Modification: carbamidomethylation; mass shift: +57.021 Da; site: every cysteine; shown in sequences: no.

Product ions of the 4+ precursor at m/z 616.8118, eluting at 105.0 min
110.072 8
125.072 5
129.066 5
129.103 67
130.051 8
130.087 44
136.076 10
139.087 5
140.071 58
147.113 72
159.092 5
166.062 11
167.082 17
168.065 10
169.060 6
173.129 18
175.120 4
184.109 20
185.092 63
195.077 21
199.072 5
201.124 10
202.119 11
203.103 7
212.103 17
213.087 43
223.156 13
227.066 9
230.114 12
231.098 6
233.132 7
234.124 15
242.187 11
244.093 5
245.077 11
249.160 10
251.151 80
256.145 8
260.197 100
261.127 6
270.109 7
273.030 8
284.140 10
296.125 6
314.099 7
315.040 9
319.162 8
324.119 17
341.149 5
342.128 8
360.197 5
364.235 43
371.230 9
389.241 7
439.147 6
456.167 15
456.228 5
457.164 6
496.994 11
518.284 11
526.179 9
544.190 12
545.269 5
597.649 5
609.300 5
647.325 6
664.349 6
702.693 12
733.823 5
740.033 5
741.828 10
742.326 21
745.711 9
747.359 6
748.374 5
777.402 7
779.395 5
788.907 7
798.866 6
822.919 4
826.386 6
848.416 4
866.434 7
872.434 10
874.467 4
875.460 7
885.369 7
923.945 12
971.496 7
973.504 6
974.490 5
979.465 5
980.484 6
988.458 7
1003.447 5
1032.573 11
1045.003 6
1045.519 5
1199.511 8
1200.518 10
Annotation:
m/z 129.103: y1-H2O
m/z 130.087: y1-NH3
m/z 147.113: y1
m/z 202.119: a2
m/z 212.103: b2-H2O
m/z 213.087: b2-NH3
m/z 230.114: b2
m/z 242.187: y2-H2O
m/z 260.197: y2
m/z 341.149: b3-H2O
m/z 342.128: b3-NH3
m/z 371.230: y3-H2O
m/z 389.241: y3
m/z 518.284: y4
m/z 544.190: b5-NH3
m/z 597.649: y15³⁺
m/z 647.325: y5
m/z 664.349: y17³⁺
m/z 702.693: y18³⁺
m/z 745.711: y19³⁺
m/z 779.395: y20³⁺
Proposed sequence: QTEDSLASERDRLTSKEEELK
Probability: 0.99
Modifications: none
Calculated mass: 2463.2089 Da
Precursor error: +3.7 ppm
Matched intensity: 35%
Protein's organism: Homo sapiens
Neutral mass: 2463.218 Da
Order not fixed by the main ion series: S5-L6, A7-K16

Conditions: The specimen is from Homo sapiens. Conditions of this sample: strain: HEK293T; material: cells; method: Q Exactive, data-dependent MS/MS. Enzyme: trypsin. The fragmentation method was HCD.